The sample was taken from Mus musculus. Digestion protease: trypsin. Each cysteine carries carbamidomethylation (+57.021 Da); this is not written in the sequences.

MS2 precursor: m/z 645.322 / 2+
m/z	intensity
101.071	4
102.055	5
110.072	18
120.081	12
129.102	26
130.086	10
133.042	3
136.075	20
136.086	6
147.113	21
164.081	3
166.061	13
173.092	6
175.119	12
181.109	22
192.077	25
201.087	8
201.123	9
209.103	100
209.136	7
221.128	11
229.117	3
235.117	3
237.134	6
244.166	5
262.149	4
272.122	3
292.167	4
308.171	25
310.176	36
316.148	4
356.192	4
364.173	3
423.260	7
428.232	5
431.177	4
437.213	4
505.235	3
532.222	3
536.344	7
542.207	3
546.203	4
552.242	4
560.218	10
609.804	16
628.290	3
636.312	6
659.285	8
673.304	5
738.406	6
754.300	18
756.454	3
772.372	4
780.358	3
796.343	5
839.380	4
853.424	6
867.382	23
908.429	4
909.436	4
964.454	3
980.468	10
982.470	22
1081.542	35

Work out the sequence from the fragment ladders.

The precursor m/z of 645.322 at charge 2+ translates to a neutral mass of 1288.629 Da.

y ions read from the C-terminal end; the starting point is water plus a proton (19.018):
y1 147.113: +128.095 = K
y2 310.176: +163.063 = Y
y3 423.260: +113.084 = L/I
y4 536.344: +113.084 = L/I
y6 738.406: +202.062 = tentatively A + M, or D + S, order unknown
y7 853.424: +115.018 = D
y8 982.470: +129.046 = E
y9 1081.542: +99.072 = V
End of the y ladder to MH+: 208.09 = tentatively A + H, order unknown

b ladder as read from the N-terminus, with a proton (1.007) as the base:
b2 209.103: +208.096 = tentatively A + H, order unknown
b3 308.171: +99.068 = V
b4 437.213: +129.042 = E
b5 552.242: +115.029 = D
b7 754.300: +202.058 = tentatively A + M, or D + S, order unknown
b8 867.382: +113.082 = L/I
b9 980.468: +113.086 = L/I
What is left from the last b ion to MH+ less water: 291.16 = tentatively K + Y, order unknown

Result: (208.096 Da)VED(202.058 Da)LLYK, incomplete where a mass is shown. L = Leu or Ile.

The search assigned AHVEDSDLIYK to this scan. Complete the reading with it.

AH weighs 208.096, for the gap of 208.096.
SD weighs 202.059, for the gap of 202.058.
The peptide's calculated mass is 1288.630 Da.

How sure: very high
Annotated peaks:
102.055 imm(E)
110.072 imm(H)
129.102 y1-H2O
130.086 y1-NH3
136.075 imm(Y)
147.113 y1
181.109 a2
201.123 int VE-CO
209.103 b2
229.117 int VE
237.134 int HV
292.167 y2-H2O
308.171 b3
310.176 y2
316.148 int SDL
423.260 y3
431.177 int VEDS
437.213 b4
536.344 y4
552.242 b5
609.804 y10^2
636.312 parent-H2O^2
738.406 y6
754.300 b7
853.424 y7
867.382 b8
964.454 y8-H2O
980.468 b9
982.470 y8
1081.542 y9